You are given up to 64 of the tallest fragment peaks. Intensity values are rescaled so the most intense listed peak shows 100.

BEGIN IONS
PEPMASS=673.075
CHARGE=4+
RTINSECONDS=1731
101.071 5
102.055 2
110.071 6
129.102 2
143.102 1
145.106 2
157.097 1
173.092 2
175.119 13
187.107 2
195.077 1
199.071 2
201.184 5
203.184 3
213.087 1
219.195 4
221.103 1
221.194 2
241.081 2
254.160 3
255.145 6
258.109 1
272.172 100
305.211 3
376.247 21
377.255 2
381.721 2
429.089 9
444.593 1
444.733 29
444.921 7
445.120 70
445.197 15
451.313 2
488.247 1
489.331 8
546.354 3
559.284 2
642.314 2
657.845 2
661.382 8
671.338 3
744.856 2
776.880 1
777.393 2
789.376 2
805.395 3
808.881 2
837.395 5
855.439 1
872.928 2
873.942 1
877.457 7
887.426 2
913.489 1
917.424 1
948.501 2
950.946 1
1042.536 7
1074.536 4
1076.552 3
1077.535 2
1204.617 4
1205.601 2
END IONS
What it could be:
#1 (+304.21)-ALGDTDAQQHM(+15.99)QGVQETATDPR (confident)
Calculated monoisotopic mass: 2688.2716 Da
Explained intensity: 55%
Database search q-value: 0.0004
Observed mass: 2688.271 Da
Fragment assignments:
mz,ion
175.119,y1+
272.172,y2+
488.247,y4+
559.284,y5+
789.376,y7+
917.424,y8+
376.247,b1+
489.331,b2+
546.354,b3+
661.382,b4+
877.457,b6+
948.501,b7+
1076.552,b8+
1204.617,b9+
671.338,b10++
744.856,b11++
808.881,b12++
837.395,b13++
254.160,y2-H2O+
255.145,y2-NH3+
642.314,y6-H2O+
129.102,internal GV-CO
157.097,internal GV
173.092,internal TA
213.087,internal DP
258.109,internal QE
101.071,Q immonium
102.055,E immonium
110.071,H immonium
305.211,cleaved tag
377.255,b1+ M+1
1205.601,b9+ M+1

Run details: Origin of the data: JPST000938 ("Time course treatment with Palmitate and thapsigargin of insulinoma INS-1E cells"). In terms of species, the sample is from Rattus rattus. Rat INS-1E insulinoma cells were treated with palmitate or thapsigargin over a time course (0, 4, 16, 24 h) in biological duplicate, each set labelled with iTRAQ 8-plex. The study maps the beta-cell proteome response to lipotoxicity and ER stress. Experimental condition: material: INS-1E insulinoma cells; strain: INS-1E. Digestion: trypsin. Spectra were acquired by HCD fragmentation; the instrument was LTQ Orbitrap Velos.